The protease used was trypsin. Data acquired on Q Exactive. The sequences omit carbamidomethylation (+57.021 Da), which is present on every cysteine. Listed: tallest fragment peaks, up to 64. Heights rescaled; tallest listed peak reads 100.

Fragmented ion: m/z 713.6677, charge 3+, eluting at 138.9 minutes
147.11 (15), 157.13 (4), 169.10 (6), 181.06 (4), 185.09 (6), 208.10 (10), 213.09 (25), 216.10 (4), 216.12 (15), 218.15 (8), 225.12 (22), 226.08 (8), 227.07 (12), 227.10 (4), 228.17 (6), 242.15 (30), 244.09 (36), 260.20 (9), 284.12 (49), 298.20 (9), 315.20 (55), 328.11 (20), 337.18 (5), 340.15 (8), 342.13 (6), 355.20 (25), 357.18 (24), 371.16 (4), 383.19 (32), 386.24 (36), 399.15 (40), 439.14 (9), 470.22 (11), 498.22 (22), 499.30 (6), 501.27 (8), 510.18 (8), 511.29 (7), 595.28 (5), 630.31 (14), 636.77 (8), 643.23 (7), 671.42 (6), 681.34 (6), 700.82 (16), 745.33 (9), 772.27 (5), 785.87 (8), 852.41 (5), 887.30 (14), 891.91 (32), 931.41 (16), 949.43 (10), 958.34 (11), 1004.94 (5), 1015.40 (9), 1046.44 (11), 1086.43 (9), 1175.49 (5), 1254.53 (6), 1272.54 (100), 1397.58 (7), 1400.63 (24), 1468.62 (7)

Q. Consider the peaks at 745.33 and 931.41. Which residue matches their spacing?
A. The gap comes to 186.08. The residue that fits is tryptophan (W), residue mass 186.08.

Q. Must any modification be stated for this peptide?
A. No.

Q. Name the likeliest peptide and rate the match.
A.
- IQDPDAVKPEDWDEDAPAK	high, 99%

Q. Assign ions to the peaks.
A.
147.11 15 y1
157.13 4 unassigned
169.10 6 int(AP)
181.06 4 unassigned
185.09 6 int(DP-CO)
208.10 10 unassigned
213.09 25 int(DP)
216.10 4 int(QD-CO)
216.12 15 unassigned
218.15 8 y2
225.12 22 b2-NH3
226.08 8 unassigned
227.07 12 unassigned
227.10 4 int(PE)
228.17 6 int(VK)
242.15 30 b2
244.09 36 int(QD)
260.20 9 unassigned
284.12 49 int(PDA)
298.20 9 unassigned
315.20 55 y3
328.11 20 int(DPD)
337.18 5 int(KPE-H2O)
340.15 8 b3-NH3
342.13 6 int(PED)
355.20 25 int(KPE)
357.18 24 b3
371.16 4 unassigned
383.19 32 int(PDAV)
386.24 36 y4
399.15 40 int(DPDA)
439.14 9 unassigned
470.22 11 int(KPED)
498.22 22 unassigned
499.30 6 unassigned
501.27 8 y5
510.18 8 unassigned
511.29 7 int(PDAVK)
595.28 5 unassigned
630.31 14 y6
636.77 8 y11^2
643.23 7 int(PEDWD)
671.42 6 unassigned
681.34 6 unassigned
700.82 16 y12^2
745.33 9 y7
772.27 5 int(PEDWDE)
785.87 8 y14^2
852.41 5 unassigned
887.30 14 unassigned
891.91 32 y16^2
931.41 16 y8
949.43 10 y17^2
958.34 11 unassigned
1004.94 5 y18-NH3^2
1015.40 9 unassigned
1046.44 11 y9
1086.43 9 unassigned
1175.49 5 unassigned
1254.53 6 y11-H2O
1272.54 100 y11
1397.58 7 unassigned
1400.63 24 y12
1468.62 7 unassigned

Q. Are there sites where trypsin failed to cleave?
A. None.

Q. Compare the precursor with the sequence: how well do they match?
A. The calculated value is m/z 713.6674, and the resulting error is +0.4 ppm.

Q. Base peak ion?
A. What appears at m/z 1272.54 is y11, namely the last 11 residues (PEDWDEDAPAK), charge 1+.

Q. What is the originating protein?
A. Calnexin (canx, F1QKS4), residues 301 to 319.